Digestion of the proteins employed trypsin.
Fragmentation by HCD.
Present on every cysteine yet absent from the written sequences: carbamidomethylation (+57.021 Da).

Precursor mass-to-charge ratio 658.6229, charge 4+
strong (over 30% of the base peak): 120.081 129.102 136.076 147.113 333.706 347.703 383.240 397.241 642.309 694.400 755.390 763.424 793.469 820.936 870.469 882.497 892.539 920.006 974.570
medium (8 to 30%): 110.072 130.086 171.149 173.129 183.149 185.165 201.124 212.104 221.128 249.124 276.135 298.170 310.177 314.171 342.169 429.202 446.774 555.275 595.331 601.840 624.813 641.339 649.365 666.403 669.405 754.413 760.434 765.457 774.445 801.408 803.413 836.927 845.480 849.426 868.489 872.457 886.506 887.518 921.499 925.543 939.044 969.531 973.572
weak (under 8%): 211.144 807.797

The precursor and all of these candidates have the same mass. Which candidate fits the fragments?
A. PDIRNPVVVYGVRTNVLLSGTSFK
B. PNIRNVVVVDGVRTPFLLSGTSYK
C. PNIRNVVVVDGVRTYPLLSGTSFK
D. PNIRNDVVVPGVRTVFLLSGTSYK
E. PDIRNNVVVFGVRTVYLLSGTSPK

B; PNIRNVVVVDGVRTPFLLSGTSYK.

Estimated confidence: very high, 99%
Identified fragments:
- 120.081: Imm-F
- 129.102: y1-18
- 130.086: y1-17
- 136.076: Imm-Y
- 147.113: y1
- 173.129: int LS-28
- 201.124: int LS
- 212.104: b2
- 298.170: b5^2
- 310.177: y2
- 314.171: int VVD
- 347.703: b6^2
- 397.241: b7^2
- 446.774: b8^2
- 555.275: y5
- 595.331: b5
- 642.309: y6
- 666.403: a6
- 694.400: b6
- 754.413: y14-18^2
- 755.390: y7
- 760.434: b14^2
- 763.424: y14^2
- 793.469: b7
- 820.936: y15^2
- 845.480: y23^3
- 868.489: y8
- 870.469: y16^2
- 882.497: b16^2
- 892.539: b8
- 920.006: y17^2
- 939.044: b17^2
- 969.531: y18^2
- 974.570: b9-17